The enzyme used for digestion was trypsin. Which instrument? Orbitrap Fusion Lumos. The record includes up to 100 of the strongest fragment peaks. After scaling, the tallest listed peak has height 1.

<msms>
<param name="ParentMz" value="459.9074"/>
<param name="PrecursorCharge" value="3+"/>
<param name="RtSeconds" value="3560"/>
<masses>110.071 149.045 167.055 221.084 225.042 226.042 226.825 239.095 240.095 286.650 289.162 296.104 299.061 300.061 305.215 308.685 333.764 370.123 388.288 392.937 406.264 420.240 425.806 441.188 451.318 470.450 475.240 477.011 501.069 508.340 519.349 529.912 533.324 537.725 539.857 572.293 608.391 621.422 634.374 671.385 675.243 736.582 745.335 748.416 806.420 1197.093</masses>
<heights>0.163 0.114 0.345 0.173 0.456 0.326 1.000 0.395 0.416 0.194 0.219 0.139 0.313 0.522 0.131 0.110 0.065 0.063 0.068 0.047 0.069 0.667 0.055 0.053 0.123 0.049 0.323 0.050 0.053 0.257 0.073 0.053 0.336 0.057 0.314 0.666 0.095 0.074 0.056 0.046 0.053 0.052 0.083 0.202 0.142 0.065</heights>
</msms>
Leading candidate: [TMTpro]-DLTGDPWGGR (99%)
Chemical formula: C54[13C]7H93N15[15N]2O19 | Measured neutral mass: 1376.700 Da | Stretches of unproven order: G4-D5, G8-R10
Labelled peaks: 286.650 = y(5)++, 289.162 = y(3), 305.215 = cleaved tag, 420.240 = b(1), 475.240 = y(4), 533.324 = b(2), 572.293 = y(5), 634.374 = b(3), 806.420 = b(5)